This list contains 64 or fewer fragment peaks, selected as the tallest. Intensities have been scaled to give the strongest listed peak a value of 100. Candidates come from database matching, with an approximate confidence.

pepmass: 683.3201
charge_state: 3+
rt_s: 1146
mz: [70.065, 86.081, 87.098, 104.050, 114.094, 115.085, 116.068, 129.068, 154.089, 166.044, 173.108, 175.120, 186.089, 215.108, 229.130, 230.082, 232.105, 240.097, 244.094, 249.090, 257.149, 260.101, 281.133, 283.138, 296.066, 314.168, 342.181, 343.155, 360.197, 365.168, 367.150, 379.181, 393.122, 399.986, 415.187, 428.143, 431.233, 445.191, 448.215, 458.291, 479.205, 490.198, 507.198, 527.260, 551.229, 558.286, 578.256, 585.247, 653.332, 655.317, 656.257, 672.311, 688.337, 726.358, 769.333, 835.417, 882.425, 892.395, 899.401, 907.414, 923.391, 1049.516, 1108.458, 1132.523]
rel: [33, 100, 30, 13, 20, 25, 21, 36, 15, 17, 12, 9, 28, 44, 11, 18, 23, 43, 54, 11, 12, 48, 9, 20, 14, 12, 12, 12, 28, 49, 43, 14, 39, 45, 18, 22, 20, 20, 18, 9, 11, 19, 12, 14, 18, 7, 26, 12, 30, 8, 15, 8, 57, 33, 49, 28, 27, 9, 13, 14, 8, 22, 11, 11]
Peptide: MQGQINNLNEAFEQAQGR [0.99]
Modified residues: none; Elemental formula: C84H134N28O30S; Explained intensity: 29%; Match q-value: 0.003; Protein match: Uncharacterized protein LOC726347 (LOC726347, A0A7M7MY95); Position in protein: 1107-1124; Residues whose order the peaks leave open: M1-Q2, G3-Q4, N7-A11, E13-Q14, Q16-G17
Fragment annotation: 104.05: imm(M) | 175.12: y1 | 215.11: y2-NH3 | 232.11: a2 | 260.10: b2 | 342.18: internal INN | 360.20: y3 | 428.14: b4-NH3 | 431.23: y4 | 445.19: b4 | 558.29: b5 | 672.31: b6 | 688.34: y6 | 769.33: b7-NH3 | 835.42: y7 | 882.43: b8-NH3 | 1132.52: y10-NH3

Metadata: The specimen is from Apis mellifera. Sample conditions: material: sperm; time: adult male, 2-3 weeks after emergence; method: MudPIT, strong cation exchange then C18, Agilent QTOF. The protease here was trypsin.